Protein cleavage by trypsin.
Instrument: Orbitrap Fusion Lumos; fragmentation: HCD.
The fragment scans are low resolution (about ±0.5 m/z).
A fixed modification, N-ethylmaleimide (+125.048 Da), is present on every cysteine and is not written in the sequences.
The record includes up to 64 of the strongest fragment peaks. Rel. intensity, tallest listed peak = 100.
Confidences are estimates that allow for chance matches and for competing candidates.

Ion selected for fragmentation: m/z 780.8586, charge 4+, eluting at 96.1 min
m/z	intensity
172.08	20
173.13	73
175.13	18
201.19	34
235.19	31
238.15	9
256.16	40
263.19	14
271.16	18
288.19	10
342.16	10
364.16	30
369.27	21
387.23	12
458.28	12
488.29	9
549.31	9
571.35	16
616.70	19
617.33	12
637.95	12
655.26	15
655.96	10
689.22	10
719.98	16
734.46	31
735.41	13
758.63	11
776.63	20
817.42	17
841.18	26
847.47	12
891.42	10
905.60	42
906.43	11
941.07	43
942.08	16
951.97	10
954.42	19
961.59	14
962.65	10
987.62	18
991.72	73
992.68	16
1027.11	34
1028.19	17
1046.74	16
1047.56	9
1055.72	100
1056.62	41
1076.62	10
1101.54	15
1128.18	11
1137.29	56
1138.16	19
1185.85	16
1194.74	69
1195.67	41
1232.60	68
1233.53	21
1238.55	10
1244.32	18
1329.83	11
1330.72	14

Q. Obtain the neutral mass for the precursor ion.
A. Computed: 3119.405 Da. Method: (m/z − 1.00728) × 4.

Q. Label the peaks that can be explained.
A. y1 at 175.13, y4(2+) at 238.15, y7 at 817.42, y8 at 954.42, y9 at 1101.54, y10 at 1238.55, y12(2+) at 719.98, y14(2+) at 841.18, y15(2+) at 905.60, y16(2+) at 941.07, y17(2+) at 991.72, y18(2+) at 1027.11, y19(2+) at 1055.72, y20(2+) at 1137.29, y20(3+) at 758.63, y21(2+) at 1194.74, y22(2+) at 1244.32, y24(2+) at 1329.83, b2 at 201.19, b3 at 364.16, y2-H2O at 271.16, y4-NH3 at 458.28, y20-H2O(2+) at 1128.18, b6-NH3 at 617.33, a2 at 173.13

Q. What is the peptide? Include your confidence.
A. SIYVGNVDYGATAEELEAHFHGCGSVNR (prob. 0.99)

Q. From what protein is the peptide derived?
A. Polyadenylate-binding protein 2 (PABPN1, Q86U42, Homo sapiens), residues 173 to 200 (shared; other genes: 3).